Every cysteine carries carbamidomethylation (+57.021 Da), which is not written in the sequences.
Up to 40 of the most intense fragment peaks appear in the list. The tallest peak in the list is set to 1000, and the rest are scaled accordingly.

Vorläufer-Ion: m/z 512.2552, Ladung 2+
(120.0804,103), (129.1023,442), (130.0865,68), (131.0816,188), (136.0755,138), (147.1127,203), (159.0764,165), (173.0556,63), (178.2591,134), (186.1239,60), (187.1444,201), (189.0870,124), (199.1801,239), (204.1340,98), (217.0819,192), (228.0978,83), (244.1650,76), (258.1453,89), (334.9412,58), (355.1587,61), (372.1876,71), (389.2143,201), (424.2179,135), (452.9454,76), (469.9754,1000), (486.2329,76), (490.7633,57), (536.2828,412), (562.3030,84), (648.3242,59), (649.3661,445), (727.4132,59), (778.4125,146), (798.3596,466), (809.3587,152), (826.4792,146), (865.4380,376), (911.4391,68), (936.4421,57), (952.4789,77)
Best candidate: ASSELFNQK - strong
Error: -7.2 ppm
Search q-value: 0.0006
From protein: Hydroxymethylglutaryl-CoA synthase, cytoplasmic (Hmgcs1, Q8JZK9)
Position in protein: 322-330
Measured neutral mass: 1022.496 Da
Order not fixed by the main ion series: N7-Q8
Fragment annotation: [(649.3661, "y5+"), (129.1023, "y1-H2O+"), (536.2828, "y4+"), (865.4380, "y7+"), (147.1127, "y1+"), (389.2143, "y3+"), (131.0816, "a2+"), (159.0764, "b2+"), (778.4125, "y6+"), (424.2179, "y7-H2O++"), (120.0804, "imm F"), (258.1453, "y2-NH3+"), (228.0978, "b3-H2O+"), (952.4789, "y8+"), (372.1876, "y3-NH3+"), (130.0865, "y1-NH3+")]

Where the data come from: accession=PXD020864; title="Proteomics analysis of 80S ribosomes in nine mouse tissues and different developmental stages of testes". Sample organism: Mus musculus. Sample details: material: kidney; time: adult; extract: 80S ribosome (monosome) proteins. The digestion used trypsin. Setup: Orbitrap Fusion Lumos, HCD.